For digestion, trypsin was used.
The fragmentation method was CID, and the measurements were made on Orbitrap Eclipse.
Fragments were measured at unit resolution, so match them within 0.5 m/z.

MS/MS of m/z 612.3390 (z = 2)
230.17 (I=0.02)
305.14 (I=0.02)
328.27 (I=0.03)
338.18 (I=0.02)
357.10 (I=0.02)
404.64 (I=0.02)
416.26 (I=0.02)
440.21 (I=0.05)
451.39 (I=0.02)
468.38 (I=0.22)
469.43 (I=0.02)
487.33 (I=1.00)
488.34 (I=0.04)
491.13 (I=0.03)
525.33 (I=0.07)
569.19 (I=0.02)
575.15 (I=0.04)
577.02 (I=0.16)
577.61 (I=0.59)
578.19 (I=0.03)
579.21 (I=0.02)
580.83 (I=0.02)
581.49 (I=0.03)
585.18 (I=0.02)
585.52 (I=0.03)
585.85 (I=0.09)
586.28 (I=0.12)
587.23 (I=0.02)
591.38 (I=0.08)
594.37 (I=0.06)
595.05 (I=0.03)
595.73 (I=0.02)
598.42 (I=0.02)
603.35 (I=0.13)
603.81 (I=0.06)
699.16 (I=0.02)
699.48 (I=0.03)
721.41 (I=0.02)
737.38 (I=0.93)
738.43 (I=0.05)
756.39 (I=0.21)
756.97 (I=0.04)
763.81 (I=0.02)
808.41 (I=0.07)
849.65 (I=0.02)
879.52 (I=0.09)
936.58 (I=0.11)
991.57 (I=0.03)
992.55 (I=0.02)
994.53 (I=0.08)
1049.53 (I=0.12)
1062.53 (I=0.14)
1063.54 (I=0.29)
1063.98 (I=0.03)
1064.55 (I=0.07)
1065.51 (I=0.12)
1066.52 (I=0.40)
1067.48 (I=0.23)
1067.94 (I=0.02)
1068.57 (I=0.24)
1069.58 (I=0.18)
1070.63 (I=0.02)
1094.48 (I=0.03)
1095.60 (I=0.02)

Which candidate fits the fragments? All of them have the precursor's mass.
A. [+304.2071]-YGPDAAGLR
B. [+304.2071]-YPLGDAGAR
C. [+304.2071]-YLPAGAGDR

A; [+304.2071]-YGPDAAGLR. How many b and y ions does each candidate match? 11 for A, 3 for B and 4 for C.

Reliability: high
Fragment matches:
y4: 416.26
y5: 487.33
y7: 699.48
y8: 756.39
b1: 468.38
b2: 525.33
b4: 737.38
b5: 808.41
b6: 879.52
b7: 936.58
b8: 1049.53
y3-NH3: 328.27
a1: 440.21
a3: 594.37
p-H2O(2+): 603.35
b1 isotope: 469.43
y5 isotope: 488.34